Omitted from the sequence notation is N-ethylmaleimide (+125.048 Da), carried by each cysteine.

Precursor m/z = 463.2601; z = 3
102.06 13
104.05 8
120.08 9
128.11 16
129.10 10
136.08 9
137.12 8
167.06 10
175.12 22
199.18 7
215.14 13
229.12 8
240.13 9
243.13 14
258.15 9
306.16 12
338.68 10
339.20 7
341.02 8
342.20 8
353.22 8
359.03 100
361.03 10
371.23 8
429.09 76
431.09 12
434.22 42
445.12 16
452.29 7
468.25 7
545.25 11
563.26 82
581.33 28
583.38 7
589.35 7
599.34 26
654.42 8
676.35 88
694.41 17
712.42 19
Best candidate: EKVELILEQMR
Certainty: confident
Mass error: +3.2 ppm
Intensity explained: 57%
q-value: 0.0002
Protein match: GH11341p (Rpn5, Q9V3Z4)
Species: Drosophila melanogaster
Measured neutral mass: 1386.758 Da
Order taken from the database: E1-K2, V3-L5
Identified fragments: 102.06 -> a1, 104.05 -> immonium M, 175.12 -> y1, 215.14 -> int. EL-CO, 229.12 -> int. VE, 240.13 -> b2-H2O, 243.13 -> int. EL, 258.15 -> b2, 306.16 -> y2, 338.68 -> y5²⁺, 339.20 -> b3-H2O, 342.20 -> int. VEL, 434.22 -> y3, 468.25 -> b4-H2O, 545.25 -> y4-H2O, 563.26 -> y4, 581.33 -> b5-H2O, 599.34 -> b5, 676.35 -> y5, 694.41 -> b6-H2O, 712.42 -> b6

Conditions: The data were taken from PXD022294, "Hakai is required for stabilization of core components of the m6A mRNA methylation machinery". The material is from Drosophila melanogaster. Experimental condition: strain: S2R+; material: cells; silac mix: Hakai knockdown (heavy) vs lacZ control knockdown (light), forward. Cleaved with trypsin. MS/MS on Q Exactive Plus, fragmentation by HCD.